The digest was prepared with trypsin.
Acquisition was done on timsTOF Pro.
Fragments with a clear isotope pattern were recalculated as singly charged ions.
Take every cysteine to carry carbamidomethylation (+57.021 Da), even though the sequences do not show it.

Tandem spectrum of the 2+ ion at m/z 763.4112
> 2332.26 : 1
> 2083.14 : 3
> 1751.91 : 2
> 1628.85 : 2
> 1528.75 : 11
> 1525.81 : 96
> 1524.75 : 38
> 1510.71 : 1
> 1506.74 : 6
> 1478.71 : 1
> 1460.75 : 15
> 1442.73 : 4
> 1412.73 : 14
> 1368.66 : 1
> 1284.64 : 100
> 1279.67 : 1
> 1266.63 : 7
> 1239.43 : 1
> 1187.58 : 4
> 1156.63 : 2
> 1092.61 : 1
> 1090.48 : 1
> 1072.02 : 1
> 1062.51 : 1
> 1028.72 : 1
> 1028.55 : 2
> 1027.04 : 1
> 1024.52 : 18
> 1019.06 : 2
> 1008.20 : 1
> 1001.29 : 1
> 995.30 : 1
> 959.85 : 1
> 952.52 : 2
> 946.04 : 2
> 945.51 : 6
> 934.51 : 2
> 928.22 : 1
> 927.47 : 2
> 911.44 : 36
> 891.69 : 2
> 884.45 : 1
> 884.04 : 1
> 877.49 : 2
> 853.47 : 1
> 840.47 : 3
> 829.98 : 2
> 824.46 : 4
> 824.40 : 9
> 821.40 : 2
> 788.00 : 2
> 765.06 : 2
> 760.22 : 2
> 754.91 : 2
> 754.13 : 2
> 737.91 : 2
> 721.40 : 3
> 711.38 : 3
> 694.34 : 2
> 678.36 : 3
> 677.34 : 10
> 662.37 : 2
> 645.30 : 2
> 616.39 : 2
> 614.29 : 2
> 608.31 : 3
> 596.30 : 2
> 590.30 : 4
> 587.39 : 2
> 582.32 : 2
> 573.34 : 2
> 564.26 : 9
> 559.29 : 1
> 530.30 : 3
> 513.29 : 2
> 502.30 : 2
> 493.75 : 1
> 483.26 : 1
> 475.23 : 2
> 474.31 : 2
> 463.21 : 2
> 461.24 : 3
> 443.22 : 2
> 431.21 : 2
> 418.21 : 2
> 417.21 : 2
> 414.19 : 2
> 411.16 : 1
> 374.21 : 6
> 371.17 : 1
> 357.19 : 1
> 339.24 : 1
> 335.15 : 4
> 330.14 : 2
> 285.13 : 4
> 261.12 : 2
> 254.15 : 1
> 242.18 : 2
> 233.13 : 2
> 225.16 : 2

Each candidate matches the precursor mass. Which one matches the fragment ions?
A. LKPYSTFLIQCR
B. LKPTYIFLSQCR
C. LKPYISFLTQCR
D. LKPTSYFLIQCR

Candidate C. Matched b and y ions: 9 for A, 7 for B, 13 for C and 7 for D.

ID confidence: 99%
Annotated peaks: 1284.64 -> y10; 1525.81 -> p; 911.44 -> y7; 1024.52 -> y8; 1412.73 -> y11; 677.34 -> y5; 824.40 -> y6; 564.26 -> y4; 1266.63 -> y10-H2O; 374.21 -> int. PYI; 335.15 -> y2; 1187.58 -> y9; 608.31 -> int. PYISF; 461.24 -> int. PYIS; 261.12 -> int. PY; 502.30 -> b4; 242.18 -> b2; 463.21 -> y3; 474.31 -> a4; 225.16 -> b2-NH3; 339.24 -> b3